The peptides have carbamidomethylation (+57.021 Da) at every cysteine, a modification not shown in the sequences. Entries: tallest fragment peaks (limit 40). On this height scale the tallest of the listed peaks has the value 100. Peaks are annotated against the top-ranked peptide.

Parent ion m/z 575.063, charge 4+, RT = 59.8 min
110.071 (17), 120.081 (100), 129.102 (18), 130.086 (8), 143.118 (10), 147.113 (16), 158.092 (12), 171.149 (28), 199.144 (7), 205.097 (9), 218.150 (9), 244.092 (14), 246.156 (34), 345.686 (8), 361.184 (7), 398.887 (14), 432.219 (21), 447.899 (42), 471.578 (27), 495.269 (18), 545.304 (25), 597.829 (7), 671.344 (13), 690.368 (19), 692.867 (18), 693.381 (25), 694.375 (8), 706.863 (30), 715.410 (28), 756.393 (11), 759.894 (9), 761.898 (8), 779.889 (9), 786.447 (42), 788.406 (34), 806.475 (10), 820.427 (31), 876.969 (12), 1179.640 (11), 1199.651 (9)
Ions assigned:
| m/z | ion |
|---|---|
| 110.071 | Imm-H |
| 120.081 | Imm-F |
| 158.092 | y1-NH3 |
| 246.156 | y2 |
| 361.184 | y3 |
| 398.887 | b10+++ |
| 432.219 | y4 |
| 447.899 | b11+++ |
| 471.578 | b12+++ |
| 545.304 | y5 |
| 597.829 | b10++ |
| 671.344 | b11++ |
| 706.863 | b12++ |
| 715.410 | y7 |
| 756.393 | b13++ |
| 786.447 | y8 |
| 820.427 | b15++ |
| 876.969 | b16++ |
Peptide matches:
#1 RLFNVDRHVGM[Oxidation]AVAGLLADAR - 0.99
Mods: oxidation on M11
Calculated monoisotopic mass: 2296.2223 Da

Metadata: The study covers Homo sapiens and Mus musculus. Sample details: strain: C57BL/6; material: cerebellum; genotype: Sacs knockout; extract: whole tissue lysate (8 M urea); method: Orbitrap Exploris 480. Enzyme: trypsin. Note that fragmentation was by HCD.